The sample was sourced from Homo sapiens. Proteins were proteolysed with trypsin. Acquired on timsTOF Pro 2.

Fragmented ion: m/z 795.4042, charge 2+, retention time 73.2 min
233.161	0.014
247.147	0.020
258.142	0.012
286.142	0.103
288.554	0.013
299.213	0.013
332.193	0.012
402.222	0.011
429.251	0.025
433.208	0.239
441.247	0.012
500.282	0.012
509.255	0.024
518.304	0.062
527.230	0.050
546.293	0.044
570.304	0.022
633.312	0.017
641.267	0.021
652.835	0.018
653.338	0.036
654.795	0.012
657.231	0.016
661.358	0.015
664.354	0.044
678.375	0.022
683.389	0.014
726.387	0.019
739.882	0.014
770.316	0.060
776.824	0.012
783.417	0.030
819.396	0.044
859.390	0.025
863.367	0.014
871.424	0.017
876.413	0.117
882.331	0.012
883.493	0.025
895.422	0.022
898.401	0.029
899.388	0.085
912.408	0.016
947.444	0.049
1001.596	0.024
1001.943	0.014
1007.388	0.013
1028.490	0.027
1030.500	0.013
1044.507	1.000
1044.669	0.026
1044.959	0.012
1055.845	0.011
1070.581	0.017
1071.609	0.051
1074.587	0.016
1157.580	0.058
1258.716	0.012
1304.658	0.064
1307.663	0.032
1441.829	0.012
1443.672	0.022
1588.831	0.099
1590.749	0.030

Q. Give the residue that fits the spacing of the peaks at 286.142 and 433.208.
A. A difference of 147.066 is observed; it matches phenylalanine (F), residue mass 147.068.

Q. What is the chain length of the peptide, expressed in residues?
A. 14 residues in total.

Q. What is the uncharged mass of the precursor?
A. M = (m/z − 1.00728) × 2 = 1588.794 Da.

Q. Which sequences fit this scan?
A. DAVFIPAGWDNEKK
Confidence: secure

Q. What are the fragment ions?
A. 258.142 = a3; 286.142 = b3; 429.251 = FIPA internal; 433.208 = b4; 500.282 = y4-H2O; 546.293 = b5; 570.304 = y10-H2O²⁺; 633.312 = y5; 641.267 = PAGWDN internal; 652.835 = y11²⁺; 819.396 = y6; 859.390 = y7-NH3; 876.413 = y7; 947.444 = y8; 1044.507 = y9; 1157.580 = y10; 1304.658 = y11; 1443.672 = b13

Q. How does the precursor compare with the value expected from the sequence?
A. The deviation from the calculated m/z of 795.4016 is +3.3 ppm.

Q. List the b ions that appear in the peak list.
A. b3, b4, b5 and b13.

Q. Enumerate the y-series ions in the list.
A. y5, y6, y7, y8, y9, y10 and y11.